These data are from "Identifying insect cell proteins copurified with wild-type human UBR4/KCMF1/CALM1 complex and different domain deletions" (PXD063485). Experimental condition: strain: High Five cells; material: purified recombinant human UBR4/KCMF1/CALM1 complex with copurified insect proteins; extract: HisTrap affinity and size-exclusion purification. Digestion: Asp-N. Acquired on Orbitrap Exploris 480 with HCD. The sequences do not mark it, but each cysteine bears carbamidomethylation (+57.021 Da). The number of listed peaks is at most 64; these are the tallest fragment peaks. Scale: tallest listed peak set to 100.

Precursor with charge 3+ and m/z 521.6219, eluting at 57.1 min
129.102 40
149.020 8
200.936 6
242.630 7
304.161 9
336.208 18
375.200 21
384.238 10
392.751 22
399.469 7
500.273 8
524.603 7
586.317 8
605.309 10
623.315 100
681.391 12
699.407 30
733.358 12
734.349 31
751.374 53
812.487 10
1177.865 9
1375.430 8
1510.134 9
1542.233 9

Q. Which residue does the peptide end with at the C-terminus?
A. Glutamate, symbol E.

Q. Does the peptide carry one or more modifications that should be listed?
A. No, none.

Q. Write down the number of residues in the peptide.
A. Number of residues: 13.

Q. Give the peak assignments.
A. y2 +RE = 304.161, y3 +A = 375.200, y5 +TF = 623.315, y6 +Q = 751.374, b5 = 586.317, b6 +L = 699.407, b7 +L = 812.487, y5-18 = 605.309, y6-18 = 733.358, y6-17 = 734.349, b6-18 = 681.391, internal KEEL = 500.273

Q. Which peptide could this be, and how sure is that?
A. AKKEELLQTFARE
Posterior probability: 98%
Other candidates: none found

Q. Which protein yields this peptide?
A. Ribosomal protein L19 (LOC113496638, A0A7E5VTX2), residues 179 to 191.